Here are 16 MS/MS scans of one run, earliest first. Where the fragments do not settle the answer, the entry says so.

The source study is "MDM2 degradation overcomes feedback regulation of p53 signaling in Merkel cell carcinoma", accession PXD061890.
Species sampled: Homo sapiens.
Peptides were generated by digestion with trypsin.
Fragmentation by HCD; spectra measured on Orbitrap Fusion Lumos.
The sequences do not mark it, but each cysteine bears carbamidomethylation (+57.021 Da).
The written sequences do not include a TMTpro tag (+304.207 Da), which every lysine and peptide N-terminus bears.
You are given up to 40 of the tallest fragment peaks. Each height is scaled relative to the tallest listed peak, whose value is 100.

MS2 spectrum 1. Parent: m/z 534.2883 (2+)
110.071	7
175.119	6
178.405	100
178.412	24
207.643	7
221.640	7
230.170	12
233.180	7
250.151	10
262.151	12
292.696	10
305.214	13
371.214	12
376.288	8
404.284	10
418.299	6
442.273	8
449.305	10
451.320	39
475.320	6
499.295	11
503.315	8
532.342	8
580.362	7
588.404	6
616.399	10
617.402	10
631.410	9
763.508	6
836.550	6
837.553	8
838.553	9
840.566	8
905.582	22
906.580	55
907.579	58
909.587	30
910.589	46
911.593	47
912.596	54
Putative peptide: unknown
Precursor neutral mass: 1066.562 Da

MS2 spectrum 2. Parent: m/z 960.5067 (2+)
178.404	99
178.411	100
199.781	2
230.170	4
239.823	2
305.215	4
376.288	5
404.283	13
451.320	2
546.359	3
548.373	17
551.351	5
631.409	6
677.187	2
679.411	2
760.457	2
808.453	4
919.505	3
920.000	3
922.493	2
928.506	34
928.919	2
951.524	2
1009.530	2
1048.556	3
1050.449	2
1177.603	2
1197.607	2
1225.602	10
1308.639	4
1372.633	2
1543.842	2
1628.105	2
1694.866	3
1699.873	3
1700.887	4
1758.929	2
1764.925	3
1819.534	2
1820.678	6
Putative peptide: no peptide assigned
Precursor neutral mass: 1918.999 Da

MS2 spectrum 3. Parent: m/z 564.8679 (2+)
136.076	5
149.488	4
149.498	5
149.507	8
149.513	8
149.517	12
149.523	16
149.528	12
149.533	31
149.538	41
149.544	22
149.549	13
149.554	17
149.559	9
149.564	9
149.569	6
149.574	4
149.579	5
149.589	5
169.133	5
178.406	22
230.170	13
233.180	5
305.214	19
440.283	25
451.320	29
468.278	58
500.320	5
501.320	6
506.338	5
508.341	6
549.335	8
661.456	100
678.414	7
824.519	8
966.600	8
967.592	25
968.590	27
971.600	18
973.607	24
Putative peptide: not identified
Precursor neutral mass: 1127.721 Da

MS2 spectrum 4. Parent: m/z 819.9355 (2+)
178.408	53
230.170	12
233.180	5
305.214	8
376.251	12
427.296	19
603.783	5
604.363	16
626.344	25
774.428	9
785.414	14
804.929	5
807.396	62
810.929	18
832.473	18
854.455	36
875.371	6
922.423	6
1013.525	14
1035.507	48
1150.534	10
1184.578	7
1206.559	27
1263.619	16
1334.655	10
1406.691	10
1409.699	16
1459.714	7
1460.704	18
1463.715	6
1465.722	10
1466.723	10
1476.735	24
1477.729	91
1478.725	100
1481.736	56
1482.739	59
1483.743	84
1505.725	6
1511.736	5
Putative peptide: ALDEVDEQLFR
Match probability: 0.45
Precursor neutral mass: 1637.856 Da
Fragment ions: [(807.40, "y(6)"), (1035.51, "y(8)"), (810.93, "prec-H2O^2"), (832.47, "b(5)"), (604.36, "b(3)"), (1263.62, "y(10)"), (376.25, "b(1)"), (1150.53, "y(9)"), (305.21, "intact tag")]

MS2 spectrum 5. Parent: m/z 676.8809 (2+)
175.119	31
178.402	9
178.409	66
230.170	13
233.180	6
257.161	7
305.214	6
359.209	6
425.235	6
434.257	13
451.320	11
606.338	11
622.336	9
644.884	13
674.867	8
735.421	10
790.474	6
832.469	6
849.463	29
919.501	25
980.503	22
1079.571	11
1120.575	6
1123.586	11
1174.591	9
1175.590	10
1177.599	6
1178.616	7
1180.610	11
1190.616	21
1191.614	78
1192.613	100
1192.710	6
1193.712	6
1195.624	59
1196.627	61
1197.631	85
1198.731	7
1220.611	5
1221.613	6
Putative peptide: ESTLNMVVR
Match probability: 0.99
Explained intensity: 21%
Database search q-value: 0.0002
Protein: Serine protease HTRA1 (HTRA1, Q92743)
Residues: 455-463
Precursor neutral mass: 1351.747 Da
Fragment ions: [(175.12, "y(1)"), (849.46, "b(5)"), (919.50, "y(8)"), (980.50, "b(6)"), (434.26, "b(1)"), (1079.57, "b(7)"), (735.42, "b(4)"), (622.34, "b(3)"), (257.16, "y(2)-NH3"), (305.21, "intact tag"), (832.47, "y(7)")]

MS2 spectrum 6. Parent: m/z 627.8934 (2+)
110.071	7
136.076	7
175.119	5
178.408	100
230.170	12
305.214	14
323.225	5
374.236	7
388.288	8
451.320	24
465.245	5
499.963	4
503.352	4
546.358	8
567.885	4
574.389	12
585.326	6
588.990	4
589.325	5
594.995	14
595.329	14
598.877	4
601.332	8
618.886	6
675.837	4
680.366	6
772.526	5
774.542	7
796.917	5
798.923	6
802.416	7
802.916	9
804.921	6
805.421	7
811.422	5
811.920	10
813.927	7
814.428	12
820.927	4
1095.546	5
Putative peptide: no confident match
Precursor neutral mass: 1253.772 Da

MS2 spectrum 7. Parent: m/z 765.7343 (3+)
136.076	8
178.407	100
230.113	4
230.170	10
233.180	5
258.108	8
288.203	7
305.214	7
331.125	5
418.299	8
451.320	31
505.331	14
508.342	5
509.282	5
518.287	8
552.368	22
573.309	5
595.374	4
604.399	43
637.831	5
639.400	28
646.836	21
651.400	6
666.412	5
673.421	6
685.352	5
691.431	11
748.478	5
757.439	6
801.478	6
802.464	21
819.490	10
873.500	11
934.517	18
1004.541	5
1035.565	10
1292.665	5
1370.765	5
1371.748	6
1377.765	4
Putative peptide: unknown
Precursor neutral mass: 2294.181 Da

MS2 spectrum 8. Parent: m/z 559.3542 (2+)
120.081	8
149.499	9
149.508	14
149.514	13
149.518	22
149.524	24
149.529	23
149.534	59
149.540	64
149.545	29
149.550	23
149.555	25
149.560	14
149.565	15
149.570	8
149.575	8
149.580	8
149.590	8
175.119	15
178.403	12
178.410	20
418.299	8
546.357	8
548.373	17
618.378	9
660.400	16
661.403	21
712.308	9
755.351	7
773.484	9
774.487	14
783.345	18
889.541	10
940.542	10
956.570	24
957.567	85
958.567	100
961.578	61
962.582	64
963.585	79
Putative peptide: LQNIIGR
Match probability: 0.70
Precursor neutral mass: 1116.694 Da
Fragment ions: [(660.40, "b(3)"), (175.12, "y(1)"), (773.48, "b(4)"), (418.30, "b(1)"), (546.36, "b(2)")]

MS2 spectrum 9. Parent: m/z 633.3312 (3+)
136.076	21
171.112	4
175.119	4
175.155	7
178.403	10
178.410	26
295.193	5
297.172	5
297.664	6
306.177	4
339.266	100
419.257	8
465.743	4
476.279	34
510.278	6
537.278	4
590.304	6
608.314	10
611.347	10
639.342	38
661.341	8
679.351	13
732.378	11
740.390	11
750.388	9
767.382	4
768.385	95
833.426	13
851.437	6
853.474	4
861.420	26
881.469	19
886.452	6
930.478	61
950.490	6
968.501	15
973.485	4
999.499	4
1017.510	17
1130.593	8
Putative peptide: unassigned
Precursor neutral mass: 1896.972 Da

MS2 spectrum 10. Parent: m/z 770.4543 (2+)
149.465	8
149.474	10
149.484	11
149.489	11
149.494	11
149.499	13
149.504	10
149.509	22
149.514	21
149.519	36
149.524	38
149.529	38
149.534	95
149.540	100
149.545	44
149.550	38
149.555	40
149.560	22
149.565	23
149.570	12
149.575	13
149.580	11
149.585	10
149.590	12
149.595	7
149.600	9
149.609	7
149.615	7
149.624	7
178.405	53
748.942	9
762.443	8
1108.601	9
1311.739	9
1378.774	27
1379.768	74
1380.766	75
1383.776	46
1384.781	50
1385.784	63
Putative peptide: unidentified
Precursor neutral mass: 1538.894 Da

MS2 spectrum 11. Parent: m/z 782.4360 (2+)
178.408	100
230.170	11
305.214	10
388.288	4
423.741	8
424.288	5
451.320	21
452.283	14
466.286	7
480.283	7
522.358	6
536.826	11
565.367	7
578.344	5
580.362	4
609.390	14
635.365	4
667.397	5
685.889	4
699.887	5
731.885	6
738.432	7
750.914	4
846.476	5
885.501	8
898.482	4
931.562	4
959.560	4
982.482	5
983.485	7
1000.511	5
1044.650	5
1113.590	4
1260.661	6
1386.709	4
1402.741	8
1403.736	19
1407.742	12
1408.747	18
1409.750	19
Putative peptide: FIQM(+15.99)GSEK
Match probability: 0.90
Explained intensity: 17%
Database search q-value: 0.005
Protein: Pantothenate kinase 1 (PANK1, Q8TE04)
Residues: 320-327
Precursor neutral mass: 1562.857 Da
Fragment ions: [(451.32, "y(1)"), (452.28, "b(1)"), (305.21, "intact tag"), (565.37, "b(2)"), (982.48, "y(6)-NH3"), (424.29, "a(1)"), (667.40, "y(3)"), (580.36, "y(2)")]
Further peaks fit a co-eluting peptide: RGEAQLLM(+15.99)NEFESAK [z=3] - y(2) 522.36, y(3) 609.39, y(4) 738.43, b(5) 846.48, y(5) 885.50, b(6) 959.56

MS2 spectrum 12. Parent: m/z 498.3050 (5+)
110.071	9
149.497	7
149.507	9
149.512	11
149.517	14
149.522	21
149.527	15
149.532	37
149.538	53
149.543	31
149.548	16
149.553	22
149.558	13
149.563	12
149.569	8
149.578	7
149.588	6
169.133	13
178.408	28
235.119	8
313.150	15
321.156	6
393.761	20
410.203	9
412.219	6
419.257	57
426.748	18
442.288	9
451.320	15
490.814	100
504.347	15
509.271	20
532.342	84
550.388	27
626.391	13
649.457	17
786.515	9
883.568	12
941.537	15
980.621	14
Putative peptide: NLPPSGAVPVTGIPPHVVK
Match probability: 0.99
Explained intensity: 58%
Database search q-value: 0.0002
Protein: Ras GTPase-activating protein-binding protein 1 (G3BP1, Q13283)
Residues: 258-276
Precursor neutral mass: 2486.489 Da
Fragment ions: [(490.81, "y(6)^2"), (532.34, "b(2)"), (419.26, "b(1)"), (550.39, "y(2)"), (509.27, "internal PPSGAV"), (393.76, "y(4)^2"), (649.46, "y(3)"), (504.35, "a(2)"), (941.54, "b(7)"), (451.32, "y(1)"), (313.15, "internal PSGA"), (980.62, "y(6)"), (626.39, "y(9)^2"), (883.57, "y(5)"), (786.52, "y(4)"), (110.07, "immonium H"), (410.20, "internal PPSGA"), (442.29, "y(5)^2"), (235.12, "internal PH"), (412.22, "internal PSGAV")]

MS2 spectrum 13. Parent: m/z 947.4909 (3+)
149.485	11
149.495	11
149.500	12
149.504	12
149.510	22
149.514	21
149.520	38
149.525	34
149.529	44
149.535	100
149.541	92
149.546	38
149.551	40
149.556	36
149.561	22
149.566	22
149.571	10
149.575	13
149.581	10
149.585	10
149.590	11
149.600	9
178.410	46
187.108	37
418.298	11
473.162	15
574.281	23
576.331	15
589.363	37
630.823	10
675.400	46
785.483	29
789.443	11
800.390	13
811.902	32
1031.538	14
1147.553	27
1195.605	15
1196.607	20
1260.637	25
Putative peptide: none found
Precursor neutral mass: 2839.451 Da

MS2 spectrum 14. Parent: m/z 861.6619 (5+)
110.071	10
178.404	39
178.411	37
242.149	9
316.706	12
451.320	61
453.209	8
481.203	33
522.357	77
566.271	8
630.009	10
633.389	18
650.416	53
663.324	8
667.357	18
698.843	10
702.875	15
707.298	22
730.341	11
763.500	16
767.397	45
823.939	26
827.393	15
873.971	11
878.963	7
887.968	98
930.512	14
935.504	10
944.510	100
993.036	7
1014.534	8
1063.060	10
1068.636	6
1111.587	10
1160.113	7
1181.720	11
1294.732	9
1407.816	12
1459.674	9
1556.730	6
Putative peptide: unidentified
Precursor neutral mass: 4303.273 Da

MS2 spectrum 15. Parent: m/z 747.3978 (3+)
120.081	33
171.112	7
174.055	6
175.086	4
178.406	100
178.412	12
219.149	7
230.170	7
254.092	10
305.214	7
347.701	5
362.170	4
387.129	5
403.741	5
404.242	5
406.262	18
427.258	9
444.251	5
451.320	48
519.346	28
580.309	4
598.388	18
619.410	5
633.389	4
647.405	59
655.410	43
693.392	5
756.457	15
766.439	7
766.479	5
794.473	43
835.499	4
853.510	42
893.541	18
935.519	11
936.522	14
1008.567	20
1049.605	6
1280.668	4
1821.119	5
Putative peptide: unassigned
Precursor neutral mass: 2239.172 Da

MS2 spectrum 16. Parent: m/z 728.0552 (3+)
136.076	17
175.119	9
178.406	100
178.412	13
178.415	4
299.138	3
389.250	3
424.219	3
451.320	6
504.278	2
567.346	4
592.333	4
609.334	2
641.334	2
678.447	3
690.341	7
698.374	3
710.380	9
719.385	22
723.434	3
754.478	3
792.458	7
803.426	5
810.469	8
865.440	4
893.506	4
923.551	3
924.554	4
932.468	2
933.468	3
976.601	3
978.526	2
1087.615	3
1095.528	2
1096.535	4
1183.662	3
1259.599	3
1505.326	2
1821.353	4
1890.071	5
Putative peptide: no confident match
Precursor neutral mass: 2181.144 Da